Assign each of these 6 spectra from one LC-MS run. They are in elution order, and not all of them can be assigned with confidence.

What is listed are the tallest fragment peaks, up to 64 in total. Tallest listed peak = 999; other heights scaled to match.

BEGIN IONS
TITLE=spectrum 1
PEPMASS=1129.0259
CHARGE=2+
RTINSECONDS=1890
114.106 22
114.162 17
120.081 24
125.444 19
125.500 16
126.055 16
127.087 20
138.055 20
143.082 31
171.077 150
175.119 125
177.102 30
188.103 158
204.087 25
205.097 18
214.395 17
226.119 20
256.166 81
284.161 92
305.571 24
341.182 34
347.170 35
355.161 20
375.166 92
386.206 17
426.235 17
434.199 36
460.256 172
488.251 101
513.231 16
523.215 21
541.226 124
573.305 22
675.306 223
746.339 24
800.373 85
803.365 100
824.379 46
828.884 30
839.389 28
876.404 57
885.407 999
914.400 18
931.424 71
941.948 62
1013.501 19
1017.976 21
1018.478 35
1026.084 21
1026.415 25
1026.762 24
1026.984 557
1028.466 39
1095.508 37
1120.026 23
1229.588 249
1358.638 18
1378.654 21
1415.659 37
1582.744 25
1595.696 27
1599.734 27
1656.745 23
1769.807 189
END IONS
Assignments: y1 (175.119), y3 (347.170), y4 (434.199), y7 (675.306), y8 (746.339), y9 (803.365), y10 (931.424), y13 (1229.588), y14 (1358.638), y15 (1415.659), y17 (1599.734), y17(2+) (800.373), y18 (1656.745), y18(2+) (828.884), y19 (1769.807), y19(2+) (885.407), y20(2+) (941.948), y22(2+) (1026.984), b2 (205.097), b4 (375.166), b5 (488.251), b11 (1028.466), b17 (1582.744), y10-NH3 (914.400), y19-H2O(2+) (876.404), y22-H2O(2+) (1017.976), y22-NH3(2+) (1018.478), a2 (177.102), a5 (460.256), precursor-H2O(2+) (1120.026), internal-P[Oxidation]G-CO (143.082), internal-P[Oxidation]G (171.077), internal-P[Oxidation]GL (284.161), internal-GLP[Oxidation]G (341.182), internal-P[Oxidation]GPS (355.161), internal-P[Oxidation]GPSGE (541.226), imm(F) (120.081)
Top hit: GFP[Oxidation]GLP[Oxidation]GPSGEP[Oxidation]GKQGAP[Oxidation]GASGDR (fair, 75%)

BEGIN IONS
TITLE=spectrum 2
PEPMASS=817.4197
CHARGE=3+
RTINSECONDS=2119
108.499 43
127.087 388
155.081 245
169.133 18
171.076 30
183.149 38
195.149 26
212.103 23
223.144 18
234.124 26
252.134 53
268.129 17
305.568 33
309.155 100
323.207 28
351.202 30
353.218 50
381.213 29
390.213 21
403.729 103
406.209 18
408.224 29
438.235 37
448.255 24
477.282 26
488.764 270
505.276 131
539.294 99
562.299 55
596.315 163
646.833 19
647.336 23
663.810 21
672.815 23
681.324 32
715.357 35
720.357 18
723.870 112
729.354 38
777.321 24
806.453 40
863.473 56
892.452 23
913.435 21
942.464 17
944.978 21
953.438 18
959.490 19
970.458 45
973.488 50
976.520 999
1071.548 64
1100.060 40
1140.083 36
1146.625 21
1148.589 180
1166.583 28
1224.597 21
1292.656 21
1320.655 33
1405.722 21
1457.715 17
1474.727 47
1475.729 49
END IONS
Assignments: y5 (539.294), y6 (596.315), y8 (806.453), y8(2+) (403.729), y9 (863.473), y10 (976.520), y10(2+) (488.764), y12 (1146.625), y20(2+) (944.978), y21(2+) (973.488), y23(2+) (1071.548), y24(2+) (1100.060), y25(2+) (1148.589), b2 (155.081), b3 (252.134), b4 (309.155), b5 (406.209), b6 (505.276), b7 (562.299), b16(2+) (681.324), b17 (1474.727), y10-NH3 (959.490), y25-NH3(2+) (1140.083), b3-H2O (234.124), b16-NH3(2+) (672.815), b17-NH3(2+) (729.354), a2 (127.087), a6 (477.282), internal-P[Oxidation]G (171.076), internal-P[Oxidation]GP (268.129), internal-PGPV (351.202), internal-IP[Oxidation]GP (381.213), internal-PGPVG (408.224), internal-PVGPS (438.235), internal-PPGPV (448.255), b17 isotope (1475.729)
Top hit: GPPGPVGPSGKDGSNGIP[Oxidation]GPIGPP[Oxidation]GPR (fair, 65%)

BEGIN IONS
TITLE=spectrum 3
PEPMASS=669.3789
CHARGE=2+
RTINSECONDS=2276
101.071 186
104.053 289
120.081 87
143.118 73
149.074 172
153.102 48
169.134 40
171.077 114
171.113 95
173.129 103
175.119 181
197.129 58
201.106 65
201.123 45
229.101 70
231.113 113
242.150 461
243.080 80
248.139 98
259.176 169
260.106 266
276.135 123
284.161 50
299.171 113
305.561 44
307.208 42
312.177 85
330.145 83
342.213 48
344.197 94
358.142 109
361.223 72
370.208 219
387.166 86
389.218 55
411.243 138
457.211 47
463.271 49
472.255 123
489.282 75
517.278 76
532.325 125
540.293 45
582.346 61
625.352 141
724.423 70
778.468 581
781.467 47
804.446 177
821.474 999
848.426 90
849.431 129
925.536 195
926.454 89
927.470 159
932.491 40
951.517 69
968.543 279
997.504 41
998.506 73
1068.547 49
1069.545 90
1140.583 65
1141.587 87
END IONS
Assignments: y1 (175.119), y2 (312.177), y3 (411.243), y5 (625.352), y6 (724.423), y7 (821.474), y8 (968.543), b3 (242.150), b4 (370.208), b5 (517.278), y7-NH3 (804.446), y8-NH3 (951.517), y9-NH3(2+) (540.293), a2 (101.071), a4 (342.213), a5 (489.282), internal-GL-CO (143.118), internal-PV-CO (169.134), internal-GL (171.113), internal-PV (197.129), internal-QF-CO (248.139), internal-QF (276.135), internal-GLQ (299.171), internal-FPV (344.197), internal-LQF (389.218), internal-QFPV (472.255), imm(F) (120.081)
Top hit: AGLQFPVGR[Deamidated]VHR (good, 90%)
Modifications: citrullination on R9 | Precursor error: +5.1 ppm | Explained intensity: 51% | Order not shown by the fragments: A1-L3, G8-R9

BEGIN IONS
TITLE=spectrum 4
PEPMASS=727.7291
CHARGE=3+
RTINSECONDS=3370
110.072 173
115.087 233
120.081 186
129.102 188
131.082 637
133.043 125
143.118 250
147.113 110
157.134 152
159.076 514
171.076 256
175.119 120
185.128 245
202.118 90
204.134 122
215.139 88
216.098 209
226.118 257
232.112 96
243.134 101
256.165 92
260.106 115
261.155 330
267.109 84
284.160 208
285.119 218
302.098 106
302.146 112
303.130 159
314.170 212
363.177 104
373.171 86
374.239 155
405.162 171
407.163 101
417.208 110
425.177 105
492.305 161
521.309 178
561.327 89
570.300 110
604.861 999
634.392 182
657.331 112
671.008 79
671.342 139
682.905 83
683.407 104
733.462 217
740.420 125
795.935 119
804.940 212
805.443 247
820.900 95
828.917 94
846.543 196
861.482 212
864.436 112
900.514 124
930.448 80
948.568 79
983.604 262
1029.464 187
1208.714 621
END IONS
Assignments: y1 (147.113), y2 (204.134), y3 (261.155), y3(2+) (131.082), y4 (374.239), y5 (521.309), y6 (634.392), y7 (733.462), y8 (846.543), y9 (983.604), y9(2+) (492.305), y11 (1208.714), y11(2+) (604.861), y13(2+) (682.905), y14(2+) (740.420), y15(2+) (804.940), y16(2+) (861.482), b2 (159.076), b3 (216.098), b4 (303.130), y1-H2O (129.102), y15-H2O(2+) (795.935), b4-H2O (285.119), internal-IE-CO (215.139), internal-PQ (226.118), internal-IE (243.134), internal-EDG (302.098), internal-GSR[Deamidated] (302.146), internal-PQH (363.177), imm(H) (110.072), imm(F) (120.081), y13(2+) isotope (683.407), y15(2+) isotope (805.443)
Top hit: SAGSR[Deamidated]IEDGVPQHLVLFLGGK (firm, 99%)
Modifications: citrullination on R5 | Precursor error: +3.0 ppm | Explained intensity: 65% | Order not shown by the fragments: S1-A2, G9-V10, P11-Q12

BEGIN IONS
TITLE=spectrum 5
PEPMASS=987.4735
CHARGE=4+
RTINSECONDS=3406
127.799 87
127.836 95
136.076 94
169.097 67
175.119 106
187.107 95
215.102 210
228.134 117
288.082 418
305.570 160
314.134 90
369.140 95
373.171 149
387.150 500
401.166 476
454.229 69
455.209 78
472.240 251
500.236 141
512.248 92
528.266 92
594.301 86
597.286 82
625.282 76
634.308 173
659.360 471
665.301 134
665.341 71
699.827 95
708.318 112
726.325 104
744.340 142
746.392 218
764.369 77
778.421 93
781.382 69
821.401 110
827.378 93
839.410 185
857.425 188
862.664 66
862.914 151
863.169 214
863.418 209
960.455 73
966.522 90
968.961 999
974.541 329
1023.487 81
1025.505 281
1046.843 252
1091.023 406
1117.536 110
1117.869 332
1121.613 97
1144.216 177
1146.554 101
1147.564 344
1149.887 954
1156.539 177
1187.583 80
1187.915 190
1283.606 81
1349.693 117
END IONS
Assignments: y1 (175.119), y6 (665.301), y7 (764.369), y11 (1156.539), y18(2+) (968.961), y19(2+) (1025.505), y20(2+) (1091.023), y28(3+) (1046.843), y30(3+) (1117.536), y31(3+) (1149.887), y32(3+) (1187.583), b2 (215.102), b4 (387.150), b5 (500.236), b6 (597.286), b15(2+) (827.378), b21(2+) (1147.564), y18-NH3(2+) (960.455), b4-H2O (369.140), a2 (187.107), a5 (472.240), internal-DGD (288.082), internal-DGDL (401.166), imm(Y) (136.076), y30(3+) isotope (1117.869), y32(3+) isotope (1187.915)
Top hit: VDGDLPPDSRLENNMLMLPSVRPEDAGTYVCTATNR (good, 90%)
Modifications: none | Precursor error: -0.3 ppm | Explained intensity: 58% | Order not shown by the fragments: V1-D2, G3-D4, P7-D8, S9-M15, P19-V21, R22-D25, A26-Y29, C31-N35

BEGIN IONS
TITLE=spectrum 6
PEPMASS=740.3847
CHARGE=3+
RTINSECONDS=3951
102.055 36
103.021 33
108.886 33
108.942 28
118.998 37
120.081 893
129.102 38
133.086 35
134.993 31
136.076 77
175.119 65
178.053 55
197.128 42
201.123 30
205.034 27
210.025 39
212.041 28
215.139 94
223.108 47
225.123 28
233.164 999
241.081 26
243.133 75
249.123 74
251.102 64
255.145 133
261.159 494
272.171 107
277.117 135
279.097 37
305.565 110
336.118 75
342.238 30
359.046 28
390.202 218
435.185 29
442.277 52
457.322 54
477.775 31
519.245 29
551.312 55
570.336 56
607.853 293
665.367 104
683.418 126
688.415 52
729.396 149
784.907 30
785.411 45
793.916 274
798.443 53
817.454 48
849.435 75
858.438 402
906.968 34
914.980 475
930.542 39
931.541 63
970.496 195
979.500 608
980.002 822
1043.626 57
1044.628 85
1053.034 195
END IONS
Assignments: y1 (175.119), y2 (272.171), y4 (442.277), y5 (570.336), y6 (683.418), y7 (798.443), y8(2+) (477.775), y9(2+) (551.312), y10(2+) (607.853), y11(2+) (665.367), y12(2+) (729.396), y13(2+) (793.916), y14(2+) (858.438), y15(2+) (914.980), y16(2+) (979.500), y17(2+) (1053.034), b2 (261.159), b3 (390.202), y2-NH3 (255.145), y13-H2O(2+) (784.907), y14-H2O(2+) (849.435), y16-H2O(2+) (970.496), a2 (233.164), internal-EL-CO (215.139), internal-EL-H2O (225.123), internal-EL (243.133), internal-FE-CO (249.123), internal-FE (277.117), internal-FELE (519.245), imm(E) (102.055), imm(F) (120.081), y13-H2O(2+) isotope (785.411), y16(2+) isotope (980.002)
Top hit: LFELEEQDLFRDIQGLPR with an M+1 precursor (good, 90%)
Modifications: none | Explained intensity: 84% | Order not shown by the fragments: G15-L16

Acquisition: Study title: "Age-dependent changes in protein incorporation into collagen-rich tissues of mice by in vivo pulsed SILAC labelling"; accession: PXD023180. Organism(s): Mus musculus. Sample conditions: treatment: pulsed SILAC heavy lysine diet. The protease used was trypsin. These are HCD spectra.